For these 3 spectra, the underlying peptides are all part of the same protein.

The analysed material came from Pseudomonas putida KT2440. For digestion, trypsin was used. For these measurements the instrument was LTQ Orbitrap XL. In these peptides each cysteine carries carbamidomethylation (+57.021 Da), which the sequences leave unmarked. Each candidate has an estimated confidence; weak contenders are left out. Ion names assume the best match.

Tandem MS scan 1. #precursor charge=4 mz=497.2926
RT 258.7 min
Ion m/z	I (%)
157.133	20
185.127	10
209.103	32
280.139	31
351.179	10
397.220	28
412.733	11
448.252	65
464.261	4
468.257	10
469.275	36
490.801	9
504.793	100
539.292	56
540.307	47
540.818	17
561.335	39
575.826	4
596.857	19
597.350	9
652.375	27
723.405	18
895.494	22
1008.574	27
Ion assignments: y4 (397.22); y5 +A (468.26); y6 +A (539.29); y7 +I (652.38); y8 +A (723.41); b7++ (412.73); b8++ +L (469.28); b9 +A (1008.57); b9++ (504.79); b10++ +I (561.34); b11++ +A (596.86); internal LA-CO (157.13); internal LA (185.13); internal AH (209.10); internal AAH (280.14); internal AAHA (351.18)
Candidate peptides:
1) RKPEELALAIAAAIAAHAGL (confidence 99%)

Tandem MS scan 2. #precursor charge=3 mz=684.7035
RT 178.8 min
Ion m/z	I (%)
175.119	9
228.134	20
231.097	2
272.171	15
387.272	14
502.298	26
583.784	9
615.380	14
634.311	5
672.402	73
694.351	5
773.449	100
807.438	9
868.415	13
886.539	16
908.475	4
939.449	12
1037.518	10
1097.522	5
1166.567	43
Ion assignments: y1 +R (175.12); y3 +IV (387.27); y4 +D (502.30); y5 +I (615.38); y6 +G (672.40); y7 +T (773.45); y8 +I (886.54); b2 +VQ (228.13); b6 (694.35); b7 +I (807.44); b8 +T (908.48); b9 +E (1037.52); b10 +E (1166.57); b10++ (583.78); internal TE (231.10)
Candidate peptides:
1) VQVEHTITEEITGIDIVR (confidence 99%)

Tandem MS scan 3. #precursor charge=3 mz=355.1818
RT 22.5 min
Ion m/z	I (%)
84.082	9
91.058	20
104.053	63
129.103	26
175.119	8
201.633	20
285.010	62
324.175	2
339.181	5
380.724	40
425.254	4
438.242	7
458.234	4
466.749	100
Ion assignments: y1 +R (175.12); y3++ +AR (201.63); y6++ +KTE (380.72); y7++ +D (438.24); y8++ +G (466.75); y8-NH3++ (458.23); imm. K-NH3 (84.08); imm. M (104.05)
Candidate peptides:
1) MGDKTEARR (confidence 99%)

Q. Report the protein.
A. Biotin carboxylase (pycA, Q88C36).

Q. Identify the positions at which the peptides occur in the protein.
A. MGDKTEARR (112-120), VQVEHTITEEITGIDIVR (291-308), RKPEELALAIAAAIAAHAGL (452-471).

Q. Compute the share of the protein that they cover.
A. Sequence coverage is 10% (47 of 471 residues).